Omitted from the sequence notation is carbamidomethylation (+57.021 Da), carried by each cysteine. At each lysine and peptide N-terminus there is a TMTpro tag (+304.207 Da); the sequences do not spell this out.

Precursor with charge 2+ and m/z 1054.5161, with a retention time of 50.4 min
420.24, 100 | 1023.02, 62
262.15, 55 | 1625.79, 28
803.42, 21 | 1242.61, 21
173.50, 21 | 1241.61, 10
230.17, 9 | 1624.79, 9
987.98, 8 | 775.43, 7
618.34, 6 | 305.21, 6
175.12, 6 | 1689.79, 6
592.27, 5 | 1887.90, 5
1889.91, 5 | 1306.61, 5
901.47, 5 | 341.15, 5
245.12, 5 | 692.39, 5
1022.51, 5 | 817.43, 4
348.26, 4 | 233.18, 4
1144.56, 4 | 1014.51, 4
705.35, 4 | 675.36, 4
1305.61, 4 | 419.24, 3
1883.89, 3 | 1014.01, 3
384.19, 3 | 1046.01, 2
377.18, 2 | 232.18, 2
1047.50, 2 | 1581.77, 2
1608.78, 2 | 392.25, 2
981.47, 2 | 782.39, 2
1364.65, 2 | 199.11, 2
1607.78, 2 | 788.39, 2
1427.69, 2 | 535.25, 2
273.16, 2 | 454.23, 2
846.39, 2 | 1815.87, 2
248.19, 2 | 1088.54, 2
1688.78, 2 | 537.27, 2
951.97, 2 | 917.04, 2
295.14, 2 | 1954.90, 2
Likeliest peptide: DPTGQPGGELM[Oxidation]LGGTDSR - 0.99
Modified residues: oxidation on M11
Calculated monoisotopic mass: 2107.0176 Da
Intensity explained: 55%
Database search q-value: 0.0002
Taxon: Rattus norvegicus
Neutral mass: 2107.018 Da
Stretches of unproven order: P2-T3, P6-M11, G14-T15
Assignments:
175.12  y1
199.11  int(PT)
245.12  y2-NH3
262.15  y2
305.21  tag ion
341.15  int(PGGE)
377.18  y3
384.19  int(PTGQ)
392.25  a1
420.24  b1
454.23  int(PGGEL)
535.25  y5
592.27  y6
618.34  b3
675.36  b4
705.35  y7
775.43  a5
788.39  y8-CH4SO
803.42  b5
901.47  y9-CH4SO
1022.51  precursor-CH4SO^2
1046.01  precursor-NH3^2
1144.56  y12-CH4SO
1241.61  y13-CH4SO
1305.61  y13
1306.61  y13+i
1624.79  y17-CH4SO
1688.78  y17

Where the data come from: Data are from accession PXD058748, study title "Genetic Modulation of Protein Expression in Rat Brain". Sample origin: Rattus norvegicus. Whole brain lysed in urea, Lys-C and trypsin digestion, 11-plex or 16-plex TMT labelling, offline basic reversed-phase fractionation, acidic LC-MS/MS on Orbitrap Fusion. Recorded for this sample: material: whole brain. The peptides come from proteins digested with trypsin. Mass spectrometer Orbitrap Fusion, fragmentation HCD.